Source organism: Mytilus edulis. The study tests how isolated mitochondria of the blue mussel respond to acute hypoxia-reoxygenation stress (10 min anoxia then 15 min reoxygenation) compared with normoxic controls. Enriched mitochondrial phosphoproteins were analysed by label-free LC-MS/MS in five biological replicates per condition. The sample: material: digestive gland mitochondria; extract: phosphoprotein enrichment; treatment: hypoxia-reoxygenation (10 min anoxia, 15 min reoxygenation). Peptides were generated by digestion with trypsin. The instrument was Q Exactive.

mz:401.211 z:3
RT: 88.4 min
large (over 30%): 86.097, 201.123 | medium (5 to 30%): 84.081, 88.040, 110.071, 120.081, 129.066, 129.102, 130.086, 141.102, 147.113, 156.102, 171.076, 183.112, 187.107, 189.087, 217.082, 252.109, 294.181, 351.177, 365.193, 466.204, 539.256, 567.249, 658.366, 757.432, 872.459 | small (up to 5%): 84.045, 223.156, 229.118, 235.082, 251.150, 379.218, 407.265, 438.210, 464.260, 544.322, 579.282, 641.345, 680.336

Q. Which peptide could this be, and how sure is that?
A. DITDVNHIFK (confident)

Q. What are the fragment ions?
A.
  84.08 immonium K-NH3
  86.10 immonium L/I
  88.04 a1
  110.07 immonium H
  120.08 immonium F
  129.10 y1-H2O
  130.09 y1-NH3
  147.11 y1
  189.09 TD-CO internal
  201.12 a2
  217.08 TD internal
  223.16 HI-CO internal
  229.12 b2
  251.15 HI internal
  252.11 NH internal
  294.18 y2
  351.18 VNH internal
  365.19 NHI internal
  379.22 y6²⁺
  407.27 y3
  464.26 VNHI internal
  466.20 DVNH internal
  544.32 y4
  641.35 y5-NH3
  658.37 y5
  757.43 y6
  872.46 y7

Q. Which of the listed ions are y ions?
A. y1, y2, y3, y4, y5, y6 and y7.